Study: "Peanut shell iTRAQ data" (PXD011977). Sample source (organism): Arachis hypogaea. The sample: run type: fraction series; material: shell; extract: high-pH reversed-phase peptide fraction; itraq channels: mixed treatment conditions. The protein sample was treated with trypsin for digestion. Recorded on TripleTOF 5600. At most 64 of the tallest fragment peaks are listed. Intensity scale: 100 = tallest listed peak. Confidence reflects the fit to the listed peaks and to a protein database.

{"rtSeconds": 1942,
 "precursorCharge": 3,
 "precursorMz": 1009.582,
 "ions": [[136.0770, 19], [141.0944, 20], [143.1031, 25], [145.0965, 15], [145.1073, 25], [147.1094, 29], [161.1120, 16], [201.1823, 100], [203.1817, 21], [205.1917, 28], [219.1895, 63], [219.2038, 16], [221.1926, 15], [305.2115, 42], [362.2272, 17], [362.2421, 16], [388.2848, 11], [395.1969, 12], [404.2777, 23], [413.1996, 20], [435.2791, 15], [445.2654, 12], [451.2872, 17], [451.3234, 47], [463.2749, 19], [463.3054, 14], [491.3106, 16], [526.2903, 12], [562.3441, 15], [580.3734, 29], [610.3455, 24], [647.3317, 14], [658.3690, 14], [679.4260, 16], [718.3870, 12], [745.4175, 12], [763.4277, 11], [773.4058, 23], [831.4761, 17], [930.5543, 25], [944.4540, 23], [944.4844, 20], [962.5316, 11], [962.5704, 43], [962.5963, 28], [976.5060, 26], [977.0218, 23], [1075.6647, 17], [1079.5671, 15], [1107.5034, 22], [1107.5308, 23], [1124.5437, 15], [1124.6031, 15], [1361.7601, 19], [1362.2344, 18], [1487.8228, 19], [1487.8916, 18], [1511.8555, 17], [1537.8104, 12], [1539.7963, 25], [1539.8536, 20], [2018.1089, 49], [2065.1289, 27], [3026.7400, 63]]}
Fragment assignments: {"y1": 451.3234, "y6": 962.5704, "intact tag": 305.2115, "b13": 2065.1289, "b12^2": 976.5060, "b3": 610.3455, "b7": 1107.5308, "b4": 773.4058, "b8": 1539.8536, "int(PLSD)": 413.1996, "b6": 944.4844, "b2": 463.2749, "imm. Y": 136.0770, "y11": 1487.8916, "b1": 362.2272, "y7": 1075.6647, "y3": 679.4260, "y2-H2O": 562.3441, "a2": 435.2791, "a4": 745.4175, "b2-H2O": 445.2654}
Peptide: (itraq8)-GTFYGNYK(itraq8)PLSDIPSVVEK(itraq8), very high
PTMs: an iTRAQ 8-plex tag on the N-terminus, an iTRAQ 8-plex tag on K8 and an iTRAQ 8-plex tag on K19; Formula: C119[13C]21H220N31[15N]3O39; Calculated mass: 3025.6893 Da; Matched intensity: 32%; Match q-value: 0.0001; Source protein: Alcohol dehydrogenase 1 (Ahy_B08g094338, A0A444Y8L6); Position in protein: 322-340; Organism: Arachis hypogaea; Order not fixed by the main ion series: G5-N6, P9-D12, P14-V16, V17-E18